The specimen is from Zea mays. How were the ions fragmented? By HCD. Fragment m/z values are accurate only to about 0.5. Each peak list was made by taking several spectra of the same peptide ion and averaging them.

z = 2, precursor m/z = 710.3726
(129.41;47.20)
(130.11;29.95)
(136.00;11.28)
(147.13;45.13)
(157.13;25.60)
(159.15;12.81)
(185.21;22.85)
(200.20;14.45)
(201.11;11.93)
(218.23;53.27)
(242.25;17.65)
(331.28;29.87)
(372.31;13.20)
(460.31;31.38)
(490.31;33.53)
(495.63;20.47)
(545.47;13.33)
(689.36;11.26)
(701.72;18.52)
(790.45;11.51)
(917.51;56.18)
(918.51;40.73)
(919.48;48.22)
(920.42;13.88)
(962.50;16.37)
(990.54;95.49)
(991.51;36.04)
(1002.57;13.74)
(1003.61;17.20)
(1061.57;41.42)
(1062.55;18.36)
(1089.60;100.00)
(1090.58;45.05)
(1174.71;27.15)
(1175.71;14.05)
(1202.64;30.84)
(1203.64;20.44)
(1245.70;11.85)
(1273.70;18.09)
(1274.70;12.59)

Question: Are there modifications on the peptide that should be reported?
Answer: Nope.

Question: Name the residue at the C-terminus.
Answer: K, that is, lysine.

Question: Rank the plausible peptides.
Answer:
- RAFDEGWGAVIAK - 99%

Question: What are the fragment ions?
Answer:
| m/z | ion |
|---|---|
| 130.11 | y(1)-NH3 |
| 147.13 | y(1) |
| 159.15 | immonium W |
| 200.20 | a(2) or y(2)-H2O |
| 218.23 | y(2) |
| 331.28 | y(3) |
| 460.31 | b(8)²⁺ |
| 490.31 | b(4) |
| 545.47 | b(10)²⁺ |
| 701.72 | p-H2O²⁺ |
| 919.48 | b(8) |
| 920.42 | b(8) isotope |
| 962.50 | a(9) |
| 990.54 | b(9) |
| 991.51 | b(9) isotope |
| 1089.60 | b(10) |
| 1090.58 | b(10) isotope |
| 1174.71 | a(11) or y(11)-H2O |
| 1202.64 | b(11) |
| 1203.64 | b(11) isotope |
| 1245.70 | y(12)-H2O or a(12) |
| 1273.70 | b(12) |
| 1274.70 | b(12) isotope |

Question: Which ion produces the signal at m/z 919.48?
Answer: The ion b(8) accounts for m/z 919.48: the first 8 residues (RAFDEGWG), charge 1+.

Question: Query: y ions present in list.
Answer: y1, y2 and y3.

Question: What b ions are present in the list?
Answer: b4, b8, b9, b10, b11 and b12.

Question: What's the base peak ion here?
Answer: The identity of the m/z 1089.60 peak is b(10): the first 10 residues (RAFDEGWGAV), charge 1+.